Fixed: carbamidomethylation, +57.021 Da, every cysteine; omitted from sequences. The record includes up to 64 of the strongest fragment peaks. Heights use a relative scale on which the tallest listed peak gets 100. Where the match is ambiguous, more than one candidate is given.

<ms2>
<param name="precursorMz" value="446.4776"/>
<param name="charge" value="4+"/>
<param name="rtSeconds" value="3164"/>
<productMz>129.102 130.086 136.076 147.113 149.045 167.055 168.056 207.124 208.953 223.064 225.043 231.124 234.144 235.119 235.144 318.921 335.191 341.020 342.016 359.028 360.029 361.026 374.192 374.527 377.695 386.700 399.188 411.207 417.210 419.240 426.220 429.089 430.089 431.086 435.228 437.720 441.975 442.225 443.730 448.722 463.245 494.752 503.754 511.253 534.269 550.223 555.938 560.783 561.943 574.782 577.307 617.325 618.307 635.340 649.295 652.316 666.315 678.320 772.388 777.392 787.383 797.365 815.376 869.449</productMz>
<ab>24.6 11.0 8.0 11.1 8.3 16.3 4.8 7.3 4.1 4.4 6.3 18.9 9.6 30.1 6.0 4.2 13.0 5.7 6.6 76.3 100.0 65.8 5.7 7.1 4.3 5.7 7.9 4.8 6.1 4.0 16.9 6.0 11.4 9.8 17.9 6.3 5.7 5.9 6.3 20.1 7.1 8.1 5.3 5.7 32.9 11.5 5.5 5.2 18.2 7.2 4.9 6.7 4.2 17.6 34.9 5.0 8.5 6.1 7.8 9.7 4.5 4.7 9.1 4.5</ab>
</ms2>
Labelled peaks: 147.113 (y1), 234.144 (y2), 335.191 (y3), 463.245 (y4), 635.340 (y6), 772.388 (y7), 386.700 (y7(2+)), 869.449 (y8), 435.228 (y8(2+)), 503.754 (y9(2+)), 561.943 (y14(3+)), 419.240 (b3), 534.269 (b4), 649.295 (b5), 777.392 (b6), 574.782 (b9(2+)), 417.210 (b10(3+)), 129.102 (y1-18), 130.086 (y1-17), 617.325 (y6-18), 618.307 (y6-17), 377.695 (y7-18(2+)), 426.220 (y8-18(2+)), 494.752 (y9-18(2+)), 448.722 (b7-18(2+)), 652.316 (b11-17(2+)), 235.144 (a2), 441.975 (prec-18(4+)), 442.225 (prec-17(4+)), 550.223 (int. YRDD), 136.076 (imm. Y)
Best candidate: VYRDDKHPHTAQTSK 0.99
Modified residues: none; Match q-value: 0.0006; Organism: Helicobacter pylori; Precursor neutral mass: 1781.881 Da

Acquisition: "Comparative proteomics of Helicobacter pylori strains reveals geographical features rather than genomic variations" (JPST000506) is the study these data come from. Sample details: organism: Helicobacter pylori. The protease used was trypsin.